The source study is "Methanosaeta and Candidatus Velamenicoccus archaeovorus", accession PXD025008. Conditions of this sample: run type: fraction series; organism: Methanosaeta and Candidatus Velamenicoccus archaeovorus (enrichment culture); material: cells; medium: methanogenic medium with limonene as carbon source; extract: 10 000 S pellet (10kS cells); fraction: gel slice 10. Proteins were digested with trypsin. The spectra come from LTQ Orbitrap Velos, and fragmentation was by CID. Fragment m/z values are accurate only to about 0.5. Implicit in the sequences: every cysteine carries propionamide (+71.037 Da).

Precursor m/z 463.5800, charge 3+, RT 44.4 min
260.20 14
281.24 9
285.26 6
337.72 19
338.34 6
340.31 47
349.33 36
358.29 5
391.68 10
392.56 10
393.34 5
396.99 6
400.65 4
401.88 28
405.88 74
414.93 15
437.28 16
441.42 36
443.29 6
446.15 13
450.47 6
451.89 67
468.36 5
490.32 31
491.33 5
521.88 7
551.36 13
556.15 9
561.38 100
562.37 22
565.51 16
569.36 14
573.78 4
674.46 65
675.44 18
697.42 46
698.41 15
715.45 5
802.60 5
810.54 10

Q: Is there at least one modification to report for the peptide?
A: No.

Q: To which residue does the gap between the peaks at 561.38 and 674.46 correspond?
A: The spacing of 113.08 matches leucine or isoleucine (L/I), whose residue mass is 113.08.

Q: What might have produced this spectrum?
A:
1) EKDLTQLADDIK (high, 99%)

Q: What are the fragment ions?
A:
y2	260.20
y4	490.32
y5	561.38
y5(2+)	281.24
y6	674.46
y6(2+)	337.72
y7	802.60
y7(2+)	401.88
b6	715.45
b7(2+)	414.93
b8(2+)	450.47
b10(2+)	565.51
y8-18(2+)	443.29
b4-18	468.36
b5-18	569.36
b6-18(2+)	349.33
b7-18	810.54
b7-18(2+)	405.88
b8-18(2+)	441.42
y4 iso1	491.33
y5 iso1	562.37
y6 iso1	675.44

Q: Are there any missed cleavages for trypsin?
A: The enzyme failed to cut after K2, giving a count of 1.

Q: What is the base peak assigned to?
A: m/z 561.38 is identified as y5, representing the last 5 residues (ADDIK), charge 1+.